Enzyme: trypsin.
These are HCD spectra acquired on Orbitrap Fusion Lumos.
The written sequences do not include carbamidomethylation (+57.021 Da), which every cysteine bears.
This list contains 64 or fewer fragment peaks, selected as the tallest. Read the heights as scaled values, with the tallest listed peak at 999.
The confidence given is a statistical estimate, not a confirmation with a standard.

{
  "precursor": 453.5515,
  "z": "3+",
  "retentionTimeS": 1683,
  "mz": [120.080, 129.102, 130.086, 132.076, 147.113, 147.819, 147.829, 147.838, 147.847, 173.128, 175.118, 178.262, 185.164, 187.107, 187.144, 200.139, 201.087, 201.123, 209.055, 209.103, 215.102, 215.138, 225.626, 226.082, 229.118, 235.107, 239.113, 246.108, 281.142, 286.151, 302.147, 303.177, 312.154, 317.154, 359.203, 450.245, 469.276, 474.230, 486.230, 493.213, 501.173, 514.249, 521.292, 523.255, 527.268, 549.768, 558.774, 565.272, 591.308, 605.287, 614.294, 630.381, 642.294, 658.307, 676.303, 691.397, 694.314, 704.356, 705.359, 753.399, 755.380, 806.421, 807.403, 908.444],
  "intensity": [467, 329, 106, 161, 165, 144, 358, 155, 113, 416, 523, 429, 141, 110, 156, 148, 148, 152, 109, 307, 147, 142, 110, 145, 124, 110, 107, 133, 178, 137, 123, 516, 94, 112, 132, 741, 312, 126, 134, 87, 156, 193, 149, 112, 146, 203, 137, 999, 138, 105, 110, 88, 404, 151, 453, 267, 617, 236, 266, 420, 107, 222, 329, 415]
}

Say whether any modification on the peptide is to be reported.
No, none to report.

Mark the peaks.
175.118 = y1 +R; 303.177 = y2 +Q; 450.245 = y3 +F; 225.626 = y3^2+; 565.272 = y4 +D; 694.314 = y5 +E; 807.403 = y6 +L; 908.444 = y7 +T; 523.255 = y8^2+ +H; 558.774 = y9^2+ +A; 676.303 = y5-18; 514.249 = y8-18^2+; 549.768 = y9-18^2+; 614.294 = y10-17^2+; 226.082 = b2-17; 286.151 = a3; 187.144 = internal TL-28; 209.103 = internal AH; 215.138 = internal TL; 239.113 = internal HT; 120.080 = immonium F

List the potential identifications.
NQAHTLEDFQR (very strong, 99%)